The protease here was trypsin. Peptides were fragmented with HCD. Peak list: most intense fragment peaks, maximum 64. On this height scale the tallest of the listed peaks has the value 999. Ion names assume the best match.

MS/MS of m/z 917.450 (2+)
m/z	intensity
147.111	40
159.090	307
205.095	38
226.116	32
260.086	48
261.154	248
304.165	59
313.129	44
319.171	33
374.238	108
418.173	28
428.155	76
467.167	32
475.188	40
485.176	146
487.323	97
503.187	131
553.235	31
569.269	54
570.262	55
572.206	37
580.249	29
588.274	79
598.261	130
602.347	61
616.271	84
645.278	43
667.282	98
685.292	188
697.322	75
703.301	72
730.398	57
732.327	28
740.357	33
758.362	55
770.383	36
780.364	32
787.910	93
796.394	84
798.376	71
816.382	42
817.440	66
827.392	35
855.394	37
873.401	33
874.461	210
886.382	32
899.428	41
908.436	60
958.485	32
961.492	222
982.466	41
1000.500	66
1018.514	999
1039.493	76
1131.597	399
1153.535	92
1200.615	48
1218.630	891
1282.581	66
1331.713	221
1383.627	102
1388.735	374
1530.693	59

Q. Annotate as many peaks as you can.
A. 147.111: y1, 261.154: y2, 374.238: y3, 487.323: y4, 602.347: y5, 817.440: y7, 874.461: y8, 961.492: y9, 1018.514: y10, 1131.597: y11, 1218.630: y12, 1331.713: y13, 1388.735: y14, 787.910: y15^2, 260.086: b3, 503.187: b5, 616.271: b6, 703.301: b7, 816.382: b8, 873.401: b9, 1000.500: y10-H2O, 1200.615: y12-H2O, 428.155: b4-H2O, 485.176: b5-H2O, 598.261: b6-H2O, 685.292: b7-H2O, 798.376: b8-H2O, 855.394: b9-H2O, 475.188: a5, 588.274: a6, 908.436: parent-H2O^2, 159.090: immonium W

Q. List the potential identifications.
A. DGSWGLSLGSGSQDLINK
How sure: secure
Probably mixed in: GFVFTENGWVQSYGSR [z=2] - 205.095: b2, 304.165: b3, 319.171: y3, 569.269: y5, 697.322: y6, 796.394: y7, 982.466: y8, 1039.493: y9, 1153.535: y10, 1282.581: y11, 1383.627: y12, 1530.693: y13